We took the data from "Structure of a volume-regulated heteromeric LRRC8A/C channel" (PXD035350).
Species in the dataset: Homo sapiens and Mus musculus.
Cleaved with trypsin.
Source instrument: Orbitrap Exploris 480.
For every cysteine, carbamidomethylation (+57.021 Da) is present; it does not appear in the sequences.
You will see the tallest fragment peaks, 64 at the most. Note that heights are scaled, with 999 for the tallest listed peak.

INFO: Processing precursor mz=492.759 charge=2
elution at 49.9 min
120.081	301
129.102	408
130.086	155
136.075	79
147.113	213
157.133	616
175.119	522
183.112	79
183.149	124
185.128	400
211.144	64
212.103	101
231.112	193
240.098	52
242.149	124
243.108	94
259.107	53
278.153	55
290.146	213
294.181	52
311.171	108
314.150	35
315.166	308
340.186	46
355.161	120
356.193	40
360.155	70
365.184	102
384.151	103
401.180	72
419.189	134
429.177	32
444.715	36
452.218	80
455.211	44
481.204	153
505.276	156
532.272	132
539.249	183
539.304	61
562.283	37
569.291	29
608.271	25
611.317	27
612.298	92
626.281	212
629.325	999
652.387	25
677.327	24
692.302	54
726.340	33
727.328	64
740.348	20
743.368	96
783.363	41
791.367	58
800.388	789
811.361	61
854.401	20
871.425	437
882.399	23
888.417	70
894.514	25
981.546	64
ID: LAGNPLEDR
Probability: 0.99
Also possible: none
Mods: none
Molecular formula: C41H69N13O15
Monoisotopic mass: 983.5036 Da
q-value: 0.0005
Source protein: F-actin-uncapping protein LRRC16A (CARMIL1, Q5VZK9)
Protein positions: 283-291
Organism: Homo sapiens
Precursor neutral mass: 983.503 Da
Labelled peaks: {"629.33": "y5", "800.39": "y7", "157.13": "a2", "175.12": "y1", "871.43": "y8", "185.13": "b2", "315.17": "y5++", "290.15": "y2", "419.19": "y3", "532.27": "y4", "242.15": "b3", "183.15": "internal PL-CO", "212.10": "internal NP", "743.37": "y6", "243.11": "internal AGN", "612.30": "y5-NH3", "401.18": "y3-H2O", "211.14": "internal PL", "340.19": "internal PLE", "455.21": "internal PLED", "783.36": "y7-NH3", "356.19": "b4", "726.34": "y6-NH3", "611.32": "y5-H2O", "854.40": "y8-NH3"}